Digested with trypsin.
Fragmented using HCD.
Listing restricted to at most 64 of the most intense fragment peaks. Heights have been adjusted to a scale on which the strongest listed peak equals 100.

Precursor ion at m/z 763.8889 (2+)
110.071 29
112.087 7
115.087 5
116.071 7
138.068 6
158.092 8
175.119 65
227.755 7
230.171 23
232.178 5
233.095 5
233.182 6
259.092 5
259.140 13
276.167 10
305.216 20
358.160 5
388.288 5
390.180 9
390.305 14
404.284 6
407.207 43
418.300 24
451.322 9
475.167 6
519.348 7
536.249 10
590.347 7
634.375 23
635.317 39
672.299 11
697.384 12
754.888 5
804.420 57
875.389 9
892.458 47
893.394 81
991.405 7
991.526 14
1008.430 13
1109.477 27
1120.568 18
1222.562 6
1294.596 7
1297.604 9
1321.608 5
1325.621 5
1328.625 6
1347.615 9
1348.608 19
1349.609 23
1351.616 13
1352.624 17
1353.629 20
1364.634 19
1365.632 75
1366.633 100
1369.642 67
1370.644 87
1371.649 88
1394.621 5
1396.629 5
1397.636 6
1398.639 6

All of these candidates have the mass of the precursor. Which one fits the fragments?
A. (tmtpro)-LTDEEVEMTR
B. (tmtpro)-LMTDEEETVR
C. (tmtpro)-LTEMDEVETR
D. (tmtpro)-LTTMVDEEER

A, (tmtpro)-LTDEEVEMTR.

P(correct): 99%
Marked peaks: Imm-R-NH3 = 112.09; y1-NH3 = 158.09; y1 = 175.12; y2-NH3 = 259.14; y2 = 276.17; intact tag = 305.22; internal EEV = 358.16; y3-NH3 = 390.18; a1 = 390.31; y3 = 407.21; b1 = 418.30; internal TDEE = 475.17; b2 = 519.35; y4 = 536.25; b3 = 634.38; y5 = 635.32; precursor-H2O++ = 754.89; y7-H2O = 875.39; b5 = 892.46; y8-NH3 = 991.41; b6 = 991.53; y8 = 1008.43; y9 = 1109.48; b7 = 1120.57